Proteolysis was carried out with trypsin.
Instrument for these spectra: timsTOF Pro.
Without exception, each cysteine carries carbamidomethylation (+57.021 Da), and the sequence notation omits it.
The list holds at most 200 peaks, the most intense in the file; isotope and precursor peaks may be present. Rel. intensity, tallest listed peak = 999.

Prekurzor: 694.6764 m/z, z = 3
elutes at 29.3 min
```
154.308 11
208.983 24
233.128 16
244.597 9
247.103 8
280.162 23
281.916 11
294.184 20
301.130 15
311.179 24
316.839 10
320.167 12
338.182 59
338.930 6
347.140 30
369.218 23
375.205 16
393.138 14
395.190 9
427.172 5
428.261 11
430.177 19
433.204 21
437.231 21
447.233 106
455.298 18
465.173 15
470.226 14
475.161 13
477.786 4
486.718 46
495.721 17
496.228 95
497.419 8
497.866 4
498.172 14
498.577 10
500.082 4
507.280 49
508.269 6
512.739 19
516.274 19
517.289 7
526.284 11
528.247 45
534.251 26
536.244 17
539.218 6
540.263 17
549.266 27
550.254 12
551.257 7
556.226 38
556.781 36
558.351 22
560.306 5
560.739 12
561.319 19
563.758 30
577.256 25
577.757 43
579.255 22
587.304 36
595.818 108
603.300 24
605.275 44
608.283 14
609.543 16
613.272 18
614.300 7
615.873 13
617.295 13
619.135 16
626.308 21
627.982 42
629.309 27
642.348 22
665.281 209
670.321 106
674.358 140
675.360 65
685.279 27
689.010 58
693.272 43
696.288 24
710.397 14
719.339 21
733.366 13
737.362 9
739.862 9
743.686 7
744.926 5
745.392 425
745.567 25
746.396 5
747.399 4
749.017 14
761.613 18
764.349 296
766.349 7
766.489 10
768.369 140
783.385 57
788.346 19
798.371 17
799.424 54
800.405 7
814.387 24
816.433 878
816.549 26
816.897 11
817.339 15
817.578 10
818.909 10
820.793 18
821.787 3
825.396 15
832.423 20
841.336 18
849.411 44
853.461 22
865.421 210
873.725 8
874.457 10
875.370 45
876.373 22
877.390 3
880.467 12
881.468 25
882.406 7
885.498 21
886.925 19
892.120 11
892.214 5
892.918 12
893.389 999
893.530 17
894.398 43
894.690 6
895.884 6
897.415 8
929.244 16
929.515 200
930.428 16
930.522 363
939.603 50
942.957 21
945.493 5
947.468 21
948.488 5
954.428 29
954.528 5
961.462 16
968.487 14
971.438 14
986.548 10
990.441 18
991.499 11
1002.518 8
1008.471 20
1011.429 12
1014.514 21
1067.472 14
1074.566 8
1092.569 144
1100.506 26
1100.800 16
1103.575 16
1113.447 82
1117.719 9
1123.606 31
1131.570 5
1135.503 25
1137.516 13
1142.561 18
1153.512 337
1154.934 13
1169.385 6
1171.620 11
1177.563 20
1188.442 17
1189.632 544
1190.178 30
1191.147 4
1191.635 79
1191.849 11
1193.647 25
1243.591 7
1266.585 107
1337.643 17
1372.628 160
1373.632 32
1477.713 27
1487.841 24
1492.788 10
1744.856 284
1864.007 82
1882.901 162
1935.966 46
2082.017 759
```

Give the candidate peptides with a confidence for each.
#1 SLHPDDVEPYLAANLHYK: very strong, 99%

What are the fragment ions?
* 320.17 = b3-H2O+
* 338.18 = b3+
* 447.23 = y3+
* 486.72 = b9-H2O++
* 495.72 = b9++
* 516.27 = int. PYLAA
* 550.25 = b5+
* 551.26 = b5+ M+1
* 560.31 = y4+
* 577.26 = b10++
* 665.28 = b6+
* 674.36 = y5+
* 675.36 = y5+ M+1
* 689.01 = precursor-NH3+++
* 745.39 = y6+
* 746.40 = y6+ M+1
* 747.40 = y6+ M+2
* 764.35 = b7+
* 816.43 = y7+
* 875.37 = b8-H2O+
* 876.37 = b8-H2O+ M+1
* 886.93 = b16++
* 893.39 = b8+
* 894.40 = b8+ M+1
* 929.52 = y8+
* 990.44 = b9+
* 1092.57 = y9+
* 1135.50 = b10-H2O+
* 1153.51 = b10+
* 1189.63 = y10+
* 1266.59 = b11+
* 1337.64 = b12+
* 1744.86 = y15+
* 2082.02 = precursor+